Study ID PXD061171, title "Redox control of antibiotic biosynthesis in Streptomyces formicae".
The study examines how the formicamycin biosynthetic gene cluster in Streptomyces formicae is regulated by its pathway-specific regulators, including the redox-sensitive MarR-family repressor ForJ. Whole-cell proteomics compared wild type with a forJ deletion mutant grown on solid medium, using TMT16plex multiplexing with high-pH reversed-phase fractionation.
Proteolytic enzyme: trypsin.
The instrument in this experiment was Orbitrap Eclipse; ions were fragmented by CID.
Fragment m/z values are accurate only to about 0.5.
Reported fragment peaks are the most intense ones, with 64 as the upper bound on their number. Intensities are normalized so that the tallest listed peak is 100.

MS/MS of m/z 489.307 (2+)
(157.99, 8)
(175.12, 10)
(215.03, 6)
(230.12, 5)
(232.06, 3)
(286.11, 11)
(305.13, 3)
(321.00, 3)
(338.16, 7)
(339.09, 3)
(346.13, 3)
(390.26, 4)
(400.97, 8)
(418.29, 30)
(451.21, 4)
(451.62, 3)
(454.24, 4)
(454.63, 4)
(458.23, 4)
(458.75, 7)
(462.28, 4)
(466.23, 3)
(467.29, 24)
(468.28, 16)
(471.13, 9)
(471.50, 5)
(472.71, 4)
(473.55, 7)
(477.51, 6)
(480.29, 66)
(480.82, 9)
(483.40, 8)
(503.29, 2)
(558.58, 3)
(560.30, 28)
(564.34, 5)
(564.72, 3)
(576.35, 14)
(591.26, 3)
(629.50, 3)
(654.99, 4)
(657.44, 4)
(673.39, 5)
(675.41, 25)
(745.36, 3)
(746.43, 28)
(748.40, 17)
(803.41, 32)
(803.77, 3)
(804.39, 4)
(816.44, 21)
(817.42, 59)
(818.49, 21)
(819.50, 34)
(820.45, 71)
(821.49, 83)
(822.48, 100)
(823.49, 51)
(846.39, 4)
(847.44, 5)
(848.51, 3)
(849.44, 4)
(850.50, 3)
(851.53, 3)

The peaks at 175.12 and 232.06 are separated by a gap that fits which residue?
The two peaks differ by 56.94; this matches glycine (G), residue mass 57.02.

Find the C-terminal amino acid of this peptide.
R = arginine.

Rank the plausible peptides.
(tmtpro)-LGTVAGR
How sure: 99%

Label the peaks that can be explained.
175.12 y1+
232.06 y2+
503.29 y5+
560.30 y6+
418.29 b1+
576.35 b3+
675.41 b4+
746.43 b5+
803.41 b6+
286.11 y3-NH3+
657.44 b4-H2O+
390.26 a1+
480.29 precursor-H2O++

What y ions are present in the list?
y1, y2, y5 and y6.

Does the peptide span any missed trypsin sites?
There are none.

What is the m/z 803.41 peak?
For m/z 803.41, the assignment is b6+: the first 6 residues (LGTVAG), charge 1+.

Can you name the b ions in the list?
b1, b3, b4, b5 and b6.